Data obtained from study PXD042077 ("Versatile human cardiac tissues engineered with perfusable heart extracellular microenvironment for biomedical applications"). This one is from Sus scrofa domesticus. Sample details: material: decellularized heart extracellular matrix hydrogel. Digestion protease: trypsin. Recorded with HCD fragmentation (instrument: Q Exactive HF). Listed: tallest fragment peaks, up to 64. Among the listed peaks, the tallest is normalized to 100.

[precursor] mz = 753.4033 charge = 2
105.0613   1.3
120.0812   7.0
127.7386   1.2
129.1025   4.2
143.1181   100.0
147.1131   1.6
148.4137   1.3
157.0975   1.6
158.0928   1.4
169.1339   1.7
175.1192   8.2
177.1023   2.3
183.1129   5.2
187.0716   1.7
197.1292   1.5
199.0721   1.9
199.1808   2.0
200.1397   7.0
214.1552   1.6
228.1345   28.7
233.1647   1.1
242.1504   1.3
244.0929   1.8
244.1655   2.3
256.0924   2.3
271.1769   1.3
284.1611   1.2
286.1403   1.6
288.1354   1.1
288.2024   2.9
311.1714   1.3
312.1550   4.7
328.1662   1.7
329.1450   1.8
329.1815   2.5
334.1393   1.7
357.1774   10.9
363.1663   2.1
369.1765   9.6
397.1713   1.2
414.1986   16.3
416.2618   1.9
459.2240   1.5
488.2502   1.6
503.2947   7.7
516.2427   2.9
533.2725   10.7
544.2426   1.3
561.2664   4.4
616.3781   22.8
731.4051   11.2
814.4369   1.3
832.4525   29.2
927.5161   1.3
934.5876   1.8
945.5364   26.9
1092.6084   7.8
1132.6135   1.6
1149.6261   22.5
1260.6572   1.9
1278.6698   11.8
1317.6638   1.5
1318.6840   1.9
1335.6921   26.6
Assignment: [Carbamidomethyl]-IGEGFLTDLSQLR [0.80] / anything else [0.20]
Measured neutral mass: 1504.792 Da
Ion assignments: 120.0812 (Imm-F); 143.1181 (a1); 158.0928 (y1-NH3); 175.1192 (y1); 187.0716 (internal GE); 200.1397 (a2); 214.1552 (internal QL-CO); 228.1345 (b2); 242.1504 (internal QL); 244.0929 (internal GEG); 271.1769 (y2-NH3); 288.2024 (y2); 329.1815 (a3); 334.1393 (internal EGF); 357.1774 (b3); 414.1986 (b4); 416.2618 (y3); 503.2947 (y4); 533.2725 (a5); 561.2664 (b5); 616.3781 (y5); 731.4051 (y6); 814.4369 (y7-H2O); 832.4525 (y7); 945.5364 (y8); 1092.6084 (y9); 1149.6261 (y10); 1260.6572 (y11-H2O); 1278.6698 (y11); 1335.6921 (y12)